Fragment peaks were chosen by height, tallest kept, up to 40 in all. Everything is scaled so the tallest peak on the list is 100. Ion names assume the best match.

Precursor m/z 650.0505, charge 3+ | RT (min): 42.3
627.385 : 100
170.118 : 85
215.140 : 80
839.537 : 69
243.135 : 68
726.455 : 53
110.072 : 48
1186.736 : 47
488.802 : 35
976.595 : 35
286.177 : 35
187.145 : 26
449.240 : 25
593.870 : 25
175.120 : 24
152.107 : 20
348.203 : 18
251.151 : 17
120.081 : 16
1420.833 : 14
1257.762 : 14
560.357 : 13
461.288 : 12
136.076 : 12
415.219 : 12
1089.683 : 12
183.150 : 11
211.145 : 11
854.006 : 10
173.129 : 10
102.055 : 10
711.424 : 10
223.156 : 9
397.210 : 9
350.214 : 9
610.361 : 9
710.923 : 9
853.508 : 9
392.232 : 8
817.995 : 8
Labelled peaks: 175.12 [y1], 627.39 [y5], 726.46 [y6], 839.54 [y7], 976.60 [y8], 488.80 [y8²⁺], 1089.68 [y9], 1186.74 [y10], 593.87 [y10²⁺], 1257.76 [y11], 1420.83 [y12], 710.92 [y12²⁺], 818.00 [y13²⁺], 853.51 [y14²⁺], 243.14 [b2], 610.36 [y5-NH3], 215.14 [a2], 286.18 [a3], 183.15 [int. PL-CO], 211.15 [int. PL], 223.16 [int. LH-CO], 251.15 [int. LH], 348.20 [int. PLH], 397.21 [int. EAK[+86.0368]-H2O], 415.22 [int. EAK[+86.0368]], 449.24 [int. AK[+86.0368]Y], 461.29 [int. PLHL], 560.36 [int. PLHLV], 102.06 [immonium E], 110.07 [immonium H], 136.08 [immonium Y], 711.42 [y12²⁺ M+1], 854.01 [y14²⁺ M+1]
Proposed peptide: LEAK[+86.0368]YAPLHLVPLIER
Conf.: good, 90%
Not ruled out: -
PTMs: hydroxyisobutyrylation on K4
Calculated mass: 1947.1193 Da
Precursor mass error: +5.3 ppm
Explained intensity: 83%
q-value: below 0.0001
Source protein: Cytoplasmic FMR1-interacting protein 2 (Cyfip2, Q5SQX6)
Location: 1049-1064
Residues whose order the peaks leave open: L1-E2, P12-E15

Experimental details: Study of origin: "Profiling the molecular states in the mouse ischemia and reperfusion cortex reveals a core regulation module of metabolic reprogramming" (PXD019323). Origin (species): Mus musculus. enzyme=trypsin. The instrument was Q Exactive Plus, and the fragmentation method was HCD.